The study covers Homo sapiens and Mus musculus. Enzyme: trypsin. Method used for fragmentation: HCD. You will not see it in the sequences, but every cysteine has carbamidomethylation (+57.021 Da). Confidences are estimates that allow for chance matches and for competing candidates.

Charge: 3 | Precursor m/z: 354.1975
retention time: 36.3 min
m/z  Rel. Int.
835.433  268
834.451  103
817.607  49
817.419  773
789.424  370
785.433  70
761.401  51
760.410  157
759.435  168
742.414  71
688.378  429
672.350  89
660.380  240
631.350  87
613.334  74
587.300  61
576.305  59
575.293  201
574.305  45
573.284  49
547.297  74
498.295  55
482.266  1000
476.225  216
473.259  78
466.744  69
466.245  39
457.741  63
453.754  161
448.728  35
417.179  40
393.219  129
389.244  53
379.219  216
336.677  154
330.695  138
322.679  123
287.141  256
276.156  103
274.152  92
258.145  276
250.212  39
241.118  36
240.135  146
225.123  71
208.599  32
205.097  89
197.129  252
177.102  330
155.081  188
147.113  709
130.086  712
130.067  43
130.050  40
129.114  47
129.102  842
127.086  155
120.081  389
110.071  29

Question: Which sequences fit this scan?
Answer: PGFDRVLEK (confidence 0.99)

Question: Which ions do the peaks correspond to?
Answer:
- 147.11: y1
- 276.16: y2
- 389.24: y3
- 759.44: y6
- 453.75: y7(2+)
- 482.27: y8(2+)
- 155.08: b2
- 417.18: b4
- 573.28: b5
- 287.14: b5(2+)
- 672.35: b6
- 336.68: b6(2+)
- 785.43: b7
- 393.22: b7(2+)
- 457.74: b8(2+)
- 129.10: y1-H2O
- 130.09: y1-NH3
- 258.15: y2-H2O
- 130.07: y2-NH3(2+)
- 742.41: y6-NH3
- 473.26: y8-H2O(2+)
- 448.73: b8-H2O(2+)
- 127.09: a2
- 274.15: a3
- 177.10: int GF-CO
- 205.10: int GF
- 476.23: int GFDR
- 120.08: Imm-F
- 129.11: Imm-R

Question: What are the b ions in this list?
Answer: b2, b4, b5, b6, b7 and b8.

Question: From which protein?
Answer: Acyl-coenzyme A thioesterase 13 (Acot13, Q9CQR4, Mus musculus), residues 19 to 27.

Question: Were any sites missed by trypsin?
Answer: Number missed: 1, directly after R5.